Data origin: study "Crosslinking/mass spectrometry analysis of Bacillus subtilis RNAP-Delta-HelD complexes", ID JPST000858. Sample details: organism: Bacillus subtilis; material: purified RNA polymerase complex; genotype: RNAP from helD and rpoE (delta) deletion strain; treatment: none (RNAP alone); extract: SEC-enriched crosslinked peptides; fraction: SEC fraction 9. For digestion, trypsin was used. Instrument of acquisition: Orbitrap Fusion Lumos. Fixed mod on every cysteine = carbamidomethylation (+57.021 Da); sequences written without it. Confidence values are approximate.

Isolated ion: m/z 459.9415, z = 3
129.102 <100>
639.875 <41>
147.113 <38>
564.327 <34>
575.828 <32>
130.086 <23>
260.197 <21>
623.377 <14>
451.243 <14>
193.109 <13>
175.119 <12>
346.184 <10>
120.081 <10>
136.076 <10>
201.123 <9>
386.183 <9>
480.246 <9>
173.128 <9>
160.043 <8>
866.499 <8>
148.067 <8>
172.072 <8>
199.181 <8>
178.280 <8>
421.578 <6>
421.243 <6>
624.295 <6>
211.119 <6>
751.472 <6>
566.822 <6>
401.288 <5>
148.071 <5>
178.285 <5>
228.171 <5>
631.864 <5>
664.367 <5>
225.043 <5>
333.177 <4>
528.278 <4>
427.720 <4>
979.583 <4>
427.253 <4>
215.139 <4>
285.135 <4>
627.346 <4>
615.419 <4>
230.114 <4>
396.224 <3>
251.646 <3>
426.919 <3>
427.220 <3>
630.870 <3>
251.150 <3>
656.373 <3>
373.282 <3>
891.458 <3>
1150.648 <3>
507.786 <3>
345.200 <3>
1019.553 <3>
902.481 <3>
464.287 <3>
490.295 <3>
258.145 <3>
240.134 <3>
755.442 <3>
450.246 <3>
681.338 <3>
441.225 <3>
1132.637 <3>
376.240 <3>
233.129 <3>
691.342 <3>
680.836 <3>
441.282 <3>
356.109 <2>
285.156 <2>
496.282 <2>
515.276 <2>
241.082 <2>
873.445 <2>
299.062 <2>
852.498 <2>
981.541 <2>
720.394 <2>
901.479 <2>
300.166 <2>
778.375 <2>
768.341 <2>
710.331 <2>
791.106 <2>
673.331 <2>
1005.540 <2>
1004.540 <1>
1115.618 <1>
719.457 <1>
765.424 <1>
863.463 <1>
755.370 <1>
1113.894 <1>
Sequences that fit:
#1 VKGNLDKYSLLK | 99%
Mods: none | Precursor mass error: -0.1 ppm | Explained intensity: 52% | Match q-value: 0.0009
Peaks accounted for: 129.102: y1-H2O; 130.086: y1-NH3; 136.076: imm. Y; 147.113: y1; 228.171: b2; 260.197: y2; 285.156: int(GNL); 300.166: int(KGN); 373.282: y3; 376.240: y6²⁺; 426.919: y11³⁺; 427.253: y11³⁺+i; 451.243: b8-NH3²⁺; 490.295: y8²⁺; 566.822: y10-H2O²⁺; 575.828: y10²⁺; 623.377: y5; 627.346: b6; 630.870: y11-H2O²⁺; 639.875: y11²⁺; 751.472: y6; 755.442: b7; 866.499: y7; 901.479: b8-NH3; 979.583: y8; 1005.540: b9; 1132.637: y10-H2O; 1150.648: y10